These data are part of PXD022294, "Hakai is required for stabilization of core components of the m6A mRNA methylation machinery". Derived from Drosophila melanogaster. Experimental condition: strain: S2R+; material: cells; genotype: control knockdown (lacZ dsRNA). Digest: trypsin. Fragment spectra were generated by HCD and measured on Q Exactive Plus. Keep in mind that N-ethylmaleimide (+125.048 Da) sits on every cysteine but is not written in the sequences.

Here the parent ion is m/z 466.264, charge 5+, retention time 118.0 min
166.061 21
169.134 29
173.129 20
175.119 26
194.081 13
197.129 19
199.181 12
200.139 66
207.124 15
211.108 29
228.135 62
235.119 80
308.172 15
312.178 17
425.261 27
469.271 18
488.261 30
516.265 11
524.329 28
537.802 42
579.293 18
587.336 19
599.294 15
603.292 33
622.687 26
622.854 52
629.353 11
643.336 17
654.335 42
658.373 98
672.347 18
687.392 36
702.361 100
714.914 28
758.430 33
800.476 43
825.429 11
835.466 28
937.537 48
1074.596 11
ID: VQPHPVGPSLAAVHHLYVLHR (near certain)
PTMs: none
Formula: C108H167N33O25
Theoretical neutral mass: 2326.2811 Da
Explained intensity: 73%
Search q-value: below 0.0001
Protein's organism: Drosophila melanogaster
Precursor neutral mass: 2326.284 Da
Fragment assignments: 658.37 = b6, 235.12 = internal PH, 200.14 = a2, 228.14 = b2, 622.85 = y10++, 937.54 = y7, 800.48 = y6, 537.80 = y8++, 687.39 = y5, 758.43 = y13++, 488.26 = internal PHPVG, 211.11 = b2-NH3, 169.13 = internal PV-CO, 835.47 = y15++, 524.33 = y4, 714.91 = y12++, 425.26 = y3, 622.69 = y17+++, 175.12 = y1, 197.13 = internal PV, 587.34 = y9++, 469.27 = y7++, 312.18 = y2, 308.17 = internal AVH, 207.12 = internal PH-CO, 1074.60 = y8